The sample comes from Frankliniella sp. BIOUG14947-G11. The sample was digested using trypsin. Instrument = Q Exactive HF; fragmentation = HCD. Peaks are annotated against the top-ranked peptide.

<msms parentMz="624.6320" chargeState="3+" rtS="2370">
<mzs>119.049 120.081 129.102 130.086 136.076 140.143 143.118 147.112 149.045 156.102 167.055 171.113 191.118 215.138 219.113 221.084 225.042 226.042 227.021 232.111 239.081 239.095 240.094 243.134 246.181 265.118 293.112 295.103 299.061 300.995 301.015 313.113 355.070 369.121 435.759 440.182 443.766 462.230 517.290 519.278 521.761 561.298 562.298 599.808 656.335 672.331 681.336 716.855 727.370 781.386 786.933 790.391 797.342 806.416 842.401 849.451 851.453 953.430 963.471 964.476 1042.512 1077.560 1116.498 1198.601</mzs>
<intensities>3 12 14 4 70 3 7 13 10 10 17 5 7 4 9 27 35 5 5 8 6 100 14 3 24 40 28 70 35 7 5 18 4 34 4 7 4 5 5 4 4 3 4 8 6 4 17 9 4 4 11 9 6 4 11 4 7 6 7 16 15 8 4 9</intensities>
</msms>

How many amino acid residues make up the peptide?
The peptide has 16 residues.

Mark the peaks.
147.112 -> y1+ | 246.181 -> y2+ | 519.278 -> y5+ | 656.335 -> y6+ | 727.370 -> y7+ | 842.401 -> y8+ | 1042.512 -> y9+ | 521.761 -> y9++ | 1198.601 -> y11+ | 599.808 -> y11++ | 681.336 -> y12++ | 716.855 -> y13++ | 790.391 -> y14++ | 293.112 -> b2+ | 440.182 -> b3+ | 129.102 -> y1-H2O+ | 130.086 -> y1-NH3+ | 672.331 -> y12-H2O++ | 781.386 -> y14-H2O++ | 265.118 -> a2+ | 120.081 -> imm(F) | 136.076 -> imm(Y)

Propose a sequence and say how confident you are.
#1 YEFAYGVK(+72.02)DAHTGDVK, probability 0.90

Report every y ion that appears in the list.
y1, y2, y5, y6, y7, y8, y9, y11, y12, y13 and y14.

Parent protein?
Cuticle protein 8-like (LOC127752072, A0A9C6XBI4, Frankliniella occidentalis), residues 91 to 106.

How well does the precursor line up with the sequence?
Referenced to the computed m/z of 624.6319, the error is +0.2 ppm.